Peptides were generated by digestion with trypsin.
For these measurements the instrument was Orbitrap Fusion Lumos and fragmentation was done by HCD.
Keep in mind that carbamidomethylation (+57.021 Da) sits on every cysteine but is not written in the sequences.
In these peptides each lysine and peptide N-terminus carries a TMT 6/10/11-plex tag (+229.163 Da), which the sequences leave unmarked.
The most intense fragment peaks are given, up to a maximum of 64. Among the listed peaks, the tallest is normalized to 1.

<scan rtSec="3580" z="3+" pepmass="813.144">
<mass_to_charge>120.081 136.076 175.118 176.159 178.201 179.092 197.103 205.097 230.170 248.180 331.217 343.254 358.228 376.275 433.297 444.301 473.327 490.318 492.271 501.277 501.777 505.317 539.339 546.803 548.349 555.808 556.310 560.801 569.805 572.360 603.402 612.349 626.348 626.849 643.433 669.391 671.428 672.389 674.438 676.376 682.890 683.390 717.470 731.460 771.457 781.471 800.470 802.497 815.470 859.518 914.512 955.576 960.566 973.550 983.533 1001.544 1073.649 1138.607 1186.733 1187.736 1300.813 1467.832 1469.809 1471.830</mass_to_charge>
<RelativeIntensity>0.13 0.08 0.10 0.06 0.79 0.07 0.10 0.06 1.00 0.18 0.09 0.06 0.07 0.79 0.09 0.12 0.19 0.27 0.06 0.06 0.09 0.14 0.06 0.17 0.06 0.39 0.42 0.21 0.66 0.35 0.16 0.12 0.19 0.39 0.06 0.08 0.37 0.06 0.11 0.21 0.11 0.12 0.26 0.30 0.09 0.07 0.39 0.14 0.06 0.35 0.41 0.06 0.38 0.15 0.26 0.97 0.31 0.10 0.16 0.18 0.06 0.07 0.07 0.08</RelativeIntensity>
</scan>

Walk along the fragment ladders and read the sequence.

Precursor: m/z 813.144; charge: 3+; neutral mass: 2436.410 Da.

Here is the y series, read from the C-terminus and starting from water plus a proton (19.018):
y1 376.275: +357.257 = K(+229.16)
y2 490.318: +114.043 = N
y3 603.402: +113.084 = L/I
y4 674.438: +71.036 = A
y5 731.460: +57.022 = G
y6 802.497: +71.037 = A
y7 859.518: +57.021 = G
y8 960.566: +101.048 = T
y9 1073.649: +113.083 = L/I
y10 1186.733: +113.084 = L/I
Taking the last y ion from MH+ leaves 1250.68 = a gap that this step does not resolve

b-ion ladder, read starting at the N-terminus, from a single proton (1.007):
b1 331.217: +330.210 = T with the terminal +229.16
b2 444.301: +113.084 = L/I
b3 572.360: +128.059 = Q
b4 671.428: +99.068 = V
b5 800.470: +129.042 = E
b6 914.512: +114.042 = N
b7 1001.544: +87.032 = S
b8 1138.607: +137.063 = H

Across the two ladders, b 1138.607 to the complement of y 1186.733: 113.08 = L/I

Assigned peptide TIQVENSHLILTGAGALNK, theoretical mass 2436.411 Da. The masses do not tell L from I, so that choice is not read from the ladders.

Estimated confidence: 99%
Ion assignments: cleaved tag (230.170), b1 (331.217), y1 (376.275), b2 (444.301), y2 (490.318), b8-H2O^2+ (560.801), b8^2+ (569.805), b3 (572.360), y3 (603.402), b9^2+ (626.348), a4 (643.433), b4 (671.428), y4 (674.438), b10^2+ (682.890), b10^2+ isotope (683.390), y5 (731.460), b5 (800.470), y6 (802.497), y7 (859.518), b6 (914.512), y8 (960.566), a7 (973.550), b7-H2O (983.533), b7 (1001.544), y9 (1073.649), b8 (1138.607), y10 (1186.733), y10 isotope (1187.736)